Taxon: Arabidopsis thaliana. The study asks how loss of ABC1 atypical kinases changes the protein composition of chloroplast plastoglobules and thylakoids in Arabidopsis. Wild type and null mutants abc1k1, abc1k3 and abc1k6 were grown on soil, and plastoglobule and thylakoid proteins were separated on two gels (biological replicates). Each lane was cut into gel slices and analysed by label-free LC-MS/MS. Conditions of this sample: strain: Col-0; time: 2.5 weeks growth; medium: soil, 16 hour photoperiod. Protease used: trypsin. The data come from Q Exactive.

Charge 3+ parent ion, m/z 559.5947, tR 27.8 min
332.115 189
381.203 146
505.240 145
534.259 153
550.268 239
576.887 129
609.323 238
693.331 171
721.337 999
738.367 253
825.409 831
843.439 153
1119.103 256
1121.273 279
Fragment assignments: 609.323 y5, 738.367 y6 +E, 825.409 y7 +S, 550.268 b4, 721.337 b6 +NG, 332.115 internal SED
Likeliest peptide: RYTENGMSEDLAYK
P(correct): 90%
Modified residues: none
Monoisotopic mass: 1675.7512 Da
Precursor error: +6.6 ppm
Share of listed intensity explained: 66%
Bonds covered: 5 of 13
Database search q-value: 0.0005
Protein: Ketol-acid reductoisomerase, chloroplastic (At3g58610, Q05758)
Protein positions: 331-344
Organism: Arabidopsis thaliana
Precursor neutral mass: 1675.762 Da